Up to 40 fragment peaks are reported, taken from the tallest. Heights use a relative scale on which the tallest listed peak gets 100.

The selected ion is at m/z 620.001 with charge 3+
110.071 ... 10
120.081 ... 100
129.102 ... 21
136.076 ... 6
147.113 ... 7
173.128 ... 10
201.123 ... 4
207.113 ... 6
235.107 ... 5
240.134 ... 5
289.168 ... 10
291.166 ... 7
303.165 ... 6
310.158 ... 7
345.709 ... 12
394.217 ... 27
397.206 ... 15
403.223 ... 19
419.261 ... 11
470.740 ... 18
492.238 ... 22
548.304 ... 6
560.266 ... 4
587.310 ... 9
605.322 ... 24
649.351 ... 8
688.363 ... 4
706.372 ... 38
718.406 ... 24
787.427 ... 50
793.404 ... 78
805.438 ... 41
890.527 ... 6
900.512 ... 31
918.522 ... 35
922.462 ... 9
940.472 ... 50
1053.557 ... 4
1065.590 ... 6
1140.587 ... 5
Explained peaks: y1+ (147.113), y3+ (291.166), y4+ (419.261), y5+ (548.304), y6+ (649.351), y7+ (706.372), y8+ (793.404), y8++ (397.206), y9+ (940.472), y9++ (470.740), y10+ (1053.557), y11+ (1140.587), b2+ (492.238), b3+ (605.322), b3++ (303.165), b4+ (718.406), b5+ (805.438), b5++ (403.223), b6+ (918.522), b7+ (1065.590), y1-H2O+ (129.102), y7-H2O+ (688.363), y9-H2O+ (922.462), b3-H2O+ (587.310), b5-H2O+ (787.427), b5-H2O++ (394.217), b6-H2O+ (900.512), a6+ (890.527), internal IS-CO (173.128), internal IS (201.123), internal FS-CO (207.113), internal FS (235.107), immonium H (110.071), immonium F (120.081)
Suggested sequence: HK[Biotin]IISIFSGTEKGSK 0.90
Formula: C83H136N22O24S
Theoretical neutral mass: 1856.9819 Da
Matched intensity: 94%
Bond coverage: 12 of 14
From protein: Serine/threonine-protein kinase PAK 2 (PAK2, Q13177)
Taxon: Homo sapiens
Observed mass: 1856.981 Da

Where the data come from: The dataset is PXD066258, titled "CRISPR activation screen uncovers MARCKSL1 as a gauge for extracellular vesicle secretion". Material from Homo sapiens was analysed. The protein sample was treated with trypsin for digestion. The fragments were produced by HCD.